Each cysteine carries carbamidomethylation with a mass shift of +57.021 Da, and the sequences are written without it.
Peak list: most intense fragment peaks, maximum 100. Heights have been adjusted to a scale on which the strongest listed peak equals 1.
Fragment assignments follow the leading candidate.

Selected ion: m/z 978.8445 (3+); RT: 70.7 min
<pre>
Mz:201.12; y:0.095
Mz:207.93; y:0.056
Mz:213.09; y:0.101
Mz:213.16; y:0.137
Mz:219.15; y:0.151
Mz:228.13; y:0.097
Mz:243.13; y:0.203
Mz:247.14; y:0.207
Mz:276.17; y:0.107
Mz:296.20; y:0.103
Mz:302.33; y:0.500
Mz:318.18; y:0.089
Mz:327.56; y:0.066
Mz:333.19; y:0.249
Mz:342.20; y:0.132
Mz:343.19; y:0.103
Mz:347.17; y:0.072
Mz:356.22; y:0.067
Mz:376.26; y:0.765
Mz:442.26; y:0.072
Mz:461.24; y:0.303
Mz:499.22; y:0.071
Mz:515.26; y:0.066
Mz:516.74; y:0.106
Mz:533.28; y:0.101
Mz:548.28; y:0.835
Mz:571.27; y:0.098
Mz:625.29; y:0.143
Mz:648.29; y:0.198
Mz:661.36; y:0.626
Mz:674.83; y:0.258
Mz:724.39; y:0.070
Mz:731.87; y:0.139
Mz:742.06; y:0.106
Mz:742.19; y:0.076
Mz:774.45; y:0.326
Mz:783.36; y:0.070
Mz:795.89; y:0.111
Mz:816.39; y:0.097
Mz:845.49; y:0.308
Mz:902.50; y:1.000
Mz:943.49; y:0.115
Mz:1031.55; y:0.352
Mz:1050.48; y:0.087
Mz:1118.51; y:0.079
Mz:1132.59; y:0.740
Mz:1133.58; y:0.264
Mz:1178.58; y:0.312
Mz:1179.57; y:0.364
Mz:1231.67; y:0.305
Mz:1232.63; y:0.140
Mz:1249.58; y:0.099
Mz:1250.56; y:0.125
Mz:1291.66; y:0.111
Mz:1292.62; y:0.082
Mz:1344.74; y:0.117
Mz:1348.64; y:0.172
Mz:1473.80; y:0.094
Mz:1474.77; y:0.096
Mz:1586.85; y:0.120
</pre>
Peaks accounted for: y2 at 276.17, y3 at 333.19, y4 at 461.24, y5 at 548.28, y6 at 661.36, y7 at 774.45, y8 at 845.49, y9 at 902.50, y10 at 1031.55, y11 at 1132.59, y12 at 1231.67, y13 at 1344.74, y14 at 1473.80, y15 at 1586.85, b2 at 247.14, b3 at 318.18, b5 at 533.28, b6 at 648.29, b8 at 816.39, b10 at 1050.48, b12 at 1249.58, b13 at 1348.64, b5-H2O at 515.26, a2 at 219.15, int VT at 201.12, int DP at 213.09, int VI at 213.16, int QV at 228.13, int IE at 243.13, int VIE at 342.20, int IEL at 356.22
ID: FVANTDPASFAQVIELVTEGAILSQGTR [confident]
PTMs: none
Molecular formula: C130H208N34O43
Precursor error: -0.6 ppm
Matched intensity: 62%
Bond coverage: 21 of 27
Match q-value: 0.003
Termini: one end was not made by the enzyme
Order not fixed by the main ion series: F1-V2, N4-T5, P7-A8, S9-F10, A11-Q12, T27-R28

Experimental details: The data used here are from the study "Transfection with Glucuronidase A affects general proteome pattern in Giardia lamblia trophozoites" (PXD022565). The sample analysed here came from Giardia duodenalis assemblage B. The study tests how stable transfection with a plasmid expressing a foreign gene (E. coli glucuronidase A, GusA, with a puromycin resistance marker) changes the whole proteome of Giardia lamblia WBC6 trophozoites. Untransfected and GusA-transfected trophozoites were compared by label-free shotgun proteomics with three biological replicates each and three repeat injections. Sample conditions: strain: WBC6; material: trophozoites; genotype: wild type (untransfected); medium: modified TYI-S-33. The digest was prepared with trypsin. Note that the data were acquired on Q Exactive HF with HCD fragmentation.